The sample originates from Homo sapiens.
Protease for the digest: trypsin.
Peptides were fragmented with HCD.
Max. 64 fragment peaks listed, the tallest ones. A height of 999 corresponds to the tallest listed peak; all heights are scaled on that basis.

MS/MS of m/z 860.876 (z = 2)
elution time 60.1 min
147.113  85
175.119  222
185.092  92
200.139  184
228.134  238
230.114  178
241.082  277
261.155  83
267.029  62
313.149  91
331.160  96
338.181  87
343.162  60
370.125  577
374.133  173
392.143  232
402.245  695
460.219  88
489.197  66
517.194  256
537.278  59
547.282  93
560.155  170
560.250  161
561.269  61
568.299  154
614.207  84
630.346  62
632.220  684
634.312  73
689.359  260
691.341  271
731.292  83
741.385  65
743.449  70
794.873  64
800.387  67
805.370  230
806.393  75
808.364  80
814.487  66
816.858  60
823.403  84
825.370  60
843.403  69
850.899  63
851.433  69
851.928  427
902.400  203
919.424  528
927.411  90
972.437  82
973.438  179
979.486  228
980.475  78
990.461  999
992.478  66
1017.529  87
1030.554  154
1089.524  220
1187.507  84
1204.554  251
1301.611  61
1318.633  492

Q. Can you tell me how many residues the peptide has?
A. 16 residues.

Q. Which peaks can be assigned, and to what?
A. 990.461 = y10, 632.220 = b5, 370.125 = b3, 919.424 = y9, 241.082 = b2, 691.341 = y7, 517.194 = b4, 1204.554 = y12, 392.143 = internal-EFD, 805.370 = y8, 1089.524 = y11, 902.400 = y9-NH3, 973.438 = y10-NH3, 374.133 = internal-EFD-H2O, 547.282 = y5, 460.219 = y9++, 147.113 = y1, 614.207 = b5-H2O, 261.155 = y2, 731.292 = b6, 972.437 = y10-H2O, 634.312 = y6, 489.197 = a4

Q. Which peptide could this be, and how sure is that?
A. (-17.03)-QEEFDVANNGSSQANK
Posterior probability: 99%
Alternative assignments: n/a

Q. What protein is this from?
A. Tripeptidyl-peptidase 2 (TPP2, P29144), residues 153 to 168.